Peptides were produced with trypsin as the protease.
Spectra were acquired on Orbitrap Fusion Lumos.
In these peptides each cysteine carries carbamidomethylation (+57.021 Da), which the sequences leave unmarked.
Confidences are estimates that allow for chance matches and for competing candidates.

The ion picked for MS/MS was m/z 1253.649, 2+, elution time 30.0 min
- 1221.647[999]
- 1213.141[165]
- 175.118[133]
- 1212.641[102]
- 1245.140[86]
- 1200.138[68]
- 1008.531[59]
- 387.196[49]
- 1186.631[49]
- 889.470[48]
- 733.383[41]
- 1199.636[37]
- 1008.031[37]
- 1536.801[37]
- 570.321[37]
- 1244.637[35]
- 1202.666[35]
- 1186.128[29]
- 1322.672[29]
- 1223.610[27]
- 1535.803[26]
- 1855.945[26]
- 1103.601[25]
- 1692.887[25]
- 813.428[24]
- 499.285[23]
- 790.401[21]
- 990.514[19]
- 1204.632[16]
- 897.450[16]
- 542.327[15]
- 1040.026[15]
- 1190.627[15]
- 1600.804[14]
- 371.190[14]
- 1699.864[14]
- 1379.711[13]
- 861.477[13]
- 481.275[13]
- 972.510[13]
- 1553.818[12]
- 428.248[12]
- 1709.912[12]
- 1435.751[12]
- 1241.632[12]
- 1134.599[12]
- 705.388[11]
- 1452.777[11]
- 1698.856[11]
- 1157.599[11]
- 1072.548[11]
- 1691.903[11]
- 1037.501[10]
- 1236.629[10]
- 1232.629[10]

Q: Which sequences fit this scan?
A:
* KAVEAAYGVTIVSVNTM[Oxidation]NVRPDR 0.99

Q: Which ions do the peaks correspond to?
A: 175.118 [y1], 371.190 [internal AVEA], 387.196 [y3], 428.248 [b4], 481.275 [b5-H2O], 499.285 [b5], 542.327 [a6], 570.321 [b6], 705.388 [a7], 733.383 [b7], 790.401 [b8], 861.477 [a9], 889.470 [b9], 972.510 [b10-H2O], 990.514 [b10], 1008.031 [y19-CH4SO²⁺], 1008.531 [y19-CH4SO²⁺+i], 1040.026 [y19²⁺], 1103.601 [b11], 1157.599 [b22-H2O²⁺], 1202.666 [b12], 1221.647 [precursor-CH4SO²⁺], 1244.637 [precursor-H2O²⁺], 1245.140 [precursor-NH3²⁺], 1452.777 [y13-CH4SO], 1553.818 [y14-CH4SO], 1600.804 [y14-NH3], 1699.864 [y15-NH3], 1709.912 [y16-CH4SO]

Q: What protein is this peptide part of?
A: Large ribosomal subunit protein uL23 (rplW, A5FMZ8), residues 38 to 60.